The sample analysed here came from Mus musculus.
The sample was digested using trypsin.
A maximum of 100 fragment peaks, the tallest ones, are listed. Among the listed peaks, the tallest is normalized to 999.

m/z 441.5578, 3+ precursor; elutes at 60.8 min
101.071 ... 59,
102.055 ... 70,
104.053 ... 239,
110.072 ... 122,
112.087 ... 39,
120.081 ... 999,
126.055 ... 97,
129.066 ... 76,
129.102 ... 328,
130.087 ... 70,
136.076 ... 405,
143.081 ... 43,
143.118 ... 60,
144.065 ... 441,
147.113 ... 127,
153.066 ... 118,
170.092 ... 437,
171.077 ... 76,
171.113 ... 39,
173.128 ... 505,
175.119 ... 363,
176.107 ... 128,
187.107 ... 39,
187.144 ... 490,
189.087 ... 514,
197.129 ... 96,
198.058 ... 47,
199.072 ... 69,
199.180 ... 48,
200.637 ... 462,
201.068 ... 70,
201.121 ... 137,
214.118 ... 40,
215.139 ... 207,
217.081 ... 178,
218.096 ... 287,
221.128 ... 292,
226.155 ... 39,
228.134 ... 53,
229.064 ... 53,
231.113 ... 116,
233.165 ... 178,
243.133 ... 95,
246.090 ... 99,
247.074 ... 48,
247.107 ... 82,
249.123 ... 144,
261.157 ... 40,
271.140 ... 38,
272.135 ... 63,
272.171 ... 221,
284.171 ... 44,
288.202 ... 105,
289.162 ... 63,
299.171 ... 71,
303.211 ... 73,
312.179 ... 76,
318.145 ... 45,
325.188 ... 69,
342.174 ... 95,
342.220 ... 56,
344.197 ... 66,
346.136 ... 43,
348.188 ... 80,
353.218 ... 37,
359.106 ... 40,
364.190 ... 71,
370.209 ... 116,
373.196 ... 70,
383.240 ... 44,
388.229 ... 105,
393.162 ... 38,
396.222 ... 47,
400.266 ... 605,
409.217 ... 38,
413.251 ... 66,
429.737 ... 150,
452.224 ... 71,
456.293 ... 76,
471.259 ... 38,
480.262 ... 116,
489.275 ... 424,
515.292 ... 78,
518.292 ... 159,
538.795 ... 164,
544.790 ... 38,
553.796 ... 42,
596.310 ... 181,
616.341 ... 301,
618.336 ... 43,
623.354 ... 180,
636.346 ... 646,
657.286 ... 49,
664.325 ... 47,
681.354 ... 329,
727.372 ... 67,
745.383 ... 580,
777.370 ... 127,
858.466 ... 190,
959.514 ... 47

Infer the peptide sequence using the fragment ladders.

Converting the precursor at m/z 441.5578 (3+) to neutral mass gives 1321.652 Da.

y series, read from the C-terminus, starting from water plus a proton (19.018):
y1 175.119: +156.101 = R
y2 303.211: +128.092 = K
y3 400.266: +97.055 = P
y4 515.292: +115.026 = D
y5 616.341: +101.049 = T
y6 745.383: +129.042 = E
y7 858.466: +113.083 = L/I
y8 959.514: +101.048 = T
From: last y ion; to: whole peptide (MH+); difference: 363.14 = an unread stretch

Combined: [gap 363.14]TLETDPKR. These steps give only the mass of each gap. Each L may be isoleucine.

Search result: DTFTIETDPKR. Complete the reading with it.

Gap 363.14 -> DTF (363.143)
The peptide's calculated mass is 1321.651 Da.

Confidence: high, 99%
Peak identities: 102.055 E immonium; 112.087 R-NH3 immonium; 120.081 F immonium; 175.119 y1+; 189.087 a2+; 199.072 b2-H2O+; 200.637 y3++; 217.081 b2+; 303.211 y2+; 346.136 b3-H2O+; 364.190 y6-H2O++; 373.196 y6++; 383.240 y3-NH3+; 400.266 y3+; 429.737 y7++; 471.259 y8-H2O++; 480.262 y8++; 515.292 y4+; 544.790 y9-H2O++; 553.796 y9++; 616.341 y5+; 727.372 y6-H2O+; 745.383 y6+; 858.466 y7+; 959.514 y8+
Probably co-isolated: NMFTVNR [z=2] - 246.090 b2+; 289.162 y2+; 388.229 y3+; 393.162 b3+; 489.275 y4+; 636.346 y5+